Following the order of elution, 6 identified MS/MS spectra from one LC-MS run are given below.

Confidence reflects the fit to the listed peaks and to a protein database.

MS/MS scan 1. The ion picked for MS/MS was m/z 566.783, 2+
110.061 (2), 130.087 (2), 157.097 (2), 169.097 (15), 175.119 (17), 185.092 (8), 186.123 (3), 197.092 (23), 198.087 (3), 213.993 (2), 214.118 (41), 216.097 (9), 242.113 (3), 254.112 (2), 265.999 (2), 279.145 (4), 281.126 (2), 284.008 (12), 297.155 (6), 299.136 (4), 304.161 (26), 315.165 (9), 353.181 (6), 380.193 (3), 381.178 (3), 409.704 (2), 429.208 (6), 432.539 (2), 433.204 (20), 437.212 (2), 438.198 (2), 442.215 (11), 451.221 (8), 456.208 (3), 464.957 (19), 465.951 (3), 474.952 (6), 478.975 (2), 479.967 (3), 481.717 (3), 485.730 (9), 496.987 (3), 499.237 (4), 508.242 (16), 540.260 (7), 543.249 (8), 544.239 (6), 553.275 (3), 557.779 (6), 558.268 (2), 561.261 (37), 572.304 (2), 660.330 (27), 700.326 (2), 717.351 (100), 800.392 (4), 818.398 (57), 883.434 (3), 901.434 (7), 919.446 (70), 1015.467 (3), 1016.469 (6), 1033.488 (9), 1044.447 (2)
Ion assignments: 157.097 is int GV | 175.119 is y1 | 186.123 is a2 | 197.092 is b2-NH3 | 198.087 is int NT-H2O | 214.118 is b2 | 216.097 is int NT | 297.155 is b3-H2O | 304.161 is y2 | 315.165 is b3 | 409.704 is y7(2+) | 433.204 is y3 | 451.221 is y8-H2O(2+) | 456.208 is b5-NH3 | 508.242 is y9-H2O(2+) | 543.249 is y4-H2O | 544.239 is y4-NH3 | 557.779 is prec-H2O(2+) | 558.268 is prec-NH3(2+) | 561.261 is y4 | 572.304 is b6 | 660.330 is y5 | 700.326 is y6-NH3 | 717.351 is y6 | 800.392 is y7-H2O | 818.398 is y7 | 901.434 is y8-H2O | 919.446 is y8 | 1016.469 is y9-NH3 | 1033.488 is y9
Best candidate: VNTTGVQEER [99%]
Matched intensity: 77%

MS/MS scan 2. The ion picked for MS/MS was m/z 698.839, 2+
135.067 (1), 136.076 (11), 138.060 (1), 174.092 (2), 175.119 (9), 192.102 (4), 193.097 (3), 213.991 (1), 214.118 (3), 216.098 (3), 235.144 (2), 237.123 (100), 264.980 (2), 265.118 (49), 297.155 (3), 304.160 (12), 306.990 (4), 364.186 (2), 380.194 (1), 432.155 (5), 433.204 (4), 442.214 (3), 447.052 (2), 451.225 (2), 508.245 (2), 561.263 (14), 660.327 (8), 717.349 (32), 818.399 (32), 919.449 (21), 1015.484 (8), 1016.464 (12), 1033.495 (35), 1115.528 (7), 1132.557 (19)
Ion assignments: 136.076 is imm(Y) | 175.119 is y1 | 214.118 is int VN | 216.098 is int NT | 237.123 is a2 | 265.118 is b2 | 304.160 is y2 | 364.186 is b3 | 433.204 is y3 | 451.225 is y8-H2O(2+) | 508.245 is y9-H2O(2+) | 561.263 is y4 | 660.327 is y5 | 717.349 is y6 | 818.399 is y7 | 919.449 is y8 | 1015.484 is y9-H2O | 1016.464 is y9-NH3 | 1033.495 is y9 | 1115.528 is y10-NH3 | 1132.557 is y10
Best candidate: TYVNTTGVQEER [99%]
Matched intensity: 92%

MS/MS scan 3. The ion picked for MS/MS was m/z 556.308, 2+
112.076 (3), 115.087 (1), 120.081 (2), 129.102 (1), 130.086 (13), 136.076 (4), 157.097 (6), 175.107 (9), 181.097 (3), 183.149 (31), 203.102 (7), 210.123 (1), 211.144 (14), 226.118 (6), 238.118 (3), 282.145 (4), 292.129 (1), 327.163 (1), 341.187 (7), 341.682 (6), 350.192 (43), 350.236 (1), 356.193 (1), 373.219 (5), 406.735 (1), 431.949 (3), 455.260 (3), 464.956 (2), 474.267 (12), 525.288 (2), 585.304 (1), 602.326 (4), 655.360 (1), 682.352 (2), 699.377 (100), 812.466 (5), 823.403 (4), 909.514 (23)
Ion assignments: 175.107 is a2 | 183.149 is int PL-CO | 203.102 is b2 | 211.144 is int PL | 226.118 is int PQ | 282.145 is b3-H2O | 341.187 is y6-H2O(2+) | 341.682 is y6-NH3(2+) | 350.192 is y6(2+) | 356.193 is y3-NH3 | 373.219 is y3 | 406.735 is y7(2+) | 455.260 is y8(2+) | 474.267 is y4 | 585.304 is y5-NH3 | 602.326 is y5 | 682.352 is y6-NH3 | 699.377 is y6 | 812.466 is y7 | 909.514 is y8
Best candidate: TTPLPQTPTR [99%]
Matched intensity: 84%

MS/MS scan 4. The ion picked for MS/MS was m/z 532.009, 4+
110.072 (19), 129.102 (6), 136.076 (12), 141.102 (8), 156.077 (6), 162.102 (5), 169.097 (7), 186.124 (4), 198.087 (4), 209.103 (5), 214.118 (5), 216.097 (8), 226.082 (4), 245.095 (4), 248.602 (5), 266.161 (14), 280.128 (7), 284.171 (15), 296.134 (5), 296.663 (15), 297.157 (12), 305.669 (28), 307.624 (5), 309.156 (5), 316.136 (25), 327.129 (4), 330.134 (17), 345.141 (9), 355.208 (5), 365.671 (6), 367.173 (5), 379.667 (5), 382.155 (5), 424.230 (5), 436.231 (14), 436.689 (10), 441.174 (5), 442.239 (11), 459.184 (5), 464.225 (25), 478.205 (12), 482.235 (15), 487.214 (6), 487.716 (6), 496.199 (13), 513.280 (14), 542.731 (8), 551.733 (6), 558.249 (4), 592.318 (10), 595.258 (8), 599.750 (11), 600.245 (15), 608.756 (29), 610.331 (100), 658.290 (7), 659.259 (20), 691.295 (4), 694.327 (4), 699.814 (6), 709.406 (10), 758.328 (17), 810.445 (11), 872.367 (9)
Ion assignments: 110.072 is imm(H) | 129.102 is y1-H2O | 136.076 is imm(Y) | 141.102 is int PA-CO | 169.097 is int PA | 186.124 is int VN-CO | 198.087 is int NT-H2O | 209.103 is int AH | 214.118 is int VN | 216.097 is int NT | 245.095 is b2 | 248.602 is b4(2+) | 266.161 is y2-H2O | 284.171 is y2 | 296.134 is int SAH | 296.663 is y6-H2O(2+) | 297.157 is y6-NH3(2+) | 305.669 is y6(2+) | 327.129 is int NTE-H2O | 330.134 is b5(2+) | 345.141 is int NTE | 355.208 is y3 | 367.173 is int ASAH | 379.667 is b6(2+) | 382.155 is b3 | 424.230 is y4-H2O | 436.689 is b7(2+) | 442.239 is y4 | 459.184 is int NTEN | 464.225 is int PASAH | 478.205 is b8-H2O(2+) | 487.214 is b8(2+) | 487.716 is b8(2+) isotope | 496.199 is b4 | 513.280 is y5 | 542.731 is b9-H2O(2+) | 551.733 is b9(2+) | 592.318 is y6-H2O | 595.258 is b5-CH4SO | 599.750 is b10-H2O(2+) | 600.245 is b10-NH3(2+) | 608.756 is b10(2+) | 610.331 is y6 | 658.290 is b11(2+) | 659.259 is b5 | 694.327 is b6-CH4SO | 699.814 is b12-H2O(2+) | 709.406 is y7 | 758.328 is b6 | 810.445 is y8 | 872.367 is b7
Best candidate: PM[Oxidation]HNYVNTENVTVPASAHK [99%]
Matched intensity: 85%

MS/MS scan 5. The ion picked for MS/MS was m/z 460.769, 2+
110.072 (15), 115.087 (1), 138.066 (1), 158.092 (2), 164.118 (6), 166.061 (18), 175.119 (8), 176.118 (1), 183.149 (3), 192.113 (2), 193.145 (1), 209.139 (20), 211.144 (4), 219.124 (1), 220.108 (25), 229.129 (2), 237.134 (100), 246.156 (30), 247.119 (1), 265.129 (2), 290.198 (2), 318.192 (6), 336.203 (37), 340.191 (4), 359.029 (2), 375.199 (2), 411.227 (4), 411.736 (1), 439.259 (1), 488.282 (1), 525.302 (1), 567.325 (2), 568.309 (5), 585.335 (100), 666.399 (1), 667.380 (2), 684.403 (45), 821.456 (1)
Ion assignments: 110.072 is imm(H) | 158.092 is y1-NH3 | 175.119 is y1 | 183.149 is int PL-CO | 209.139 is a2 | 211.144 is int PL | 219.124 is b2-H2O | 229.129 is y2-NH3 | 237.134 is b2 | 246.156 is y2 | 318.192 is b3-H2O | 336.203 is b3 | 375.199 is y3 | 411.227 is int PLEA | 488.282 is y4 | 567.325 is y5-H2O | 568.309 is y5-NH3 | 585.335 is y5 | 666.399 is y6-H2O | 667.380 is y6-NH3 | 684.403 is y6 | 821.456 is y7
Best candidate: VHVPLEAR [99%]
Matched intensity: 85%

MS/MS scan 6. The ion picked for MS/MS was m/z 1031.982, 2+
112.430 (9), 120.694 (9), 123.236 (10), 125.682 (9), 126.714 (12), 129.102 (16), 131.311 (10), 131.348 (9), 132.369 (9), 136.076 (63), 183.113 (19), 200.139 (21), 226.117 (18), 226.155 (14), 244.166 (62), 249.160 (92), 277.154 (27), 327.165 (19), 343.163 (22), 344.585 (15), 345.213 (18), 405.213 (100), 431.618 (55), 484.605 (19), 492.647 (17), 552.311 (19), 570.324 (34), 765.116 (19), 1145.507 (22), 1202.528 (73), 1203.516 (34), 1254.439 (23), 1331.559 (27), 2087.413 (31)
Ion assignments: 129.102 is y1-H2O | 136.076 is imm(Y) | 226.117 is int PQ | 226.155 is y2-H2O | 244.166 is y2 | 249.160 is a2 | 277.154 is b2 | 327.165 is int PQT | 343.163 is int QVD | 345.213 is y3 | 405.213 is b3 | 552.311 is y5-H2O | 570.324 is y5 | 1145.507 is y11 | 1202.528 is y12 | 1331.559 is y13
Best candidate: YIQVDLEGGSDSDNPQTPK [90%]
Matched intensity: 66%

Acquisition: Organism of origin: Homo sapiens. Precursor fragmentation: HCD.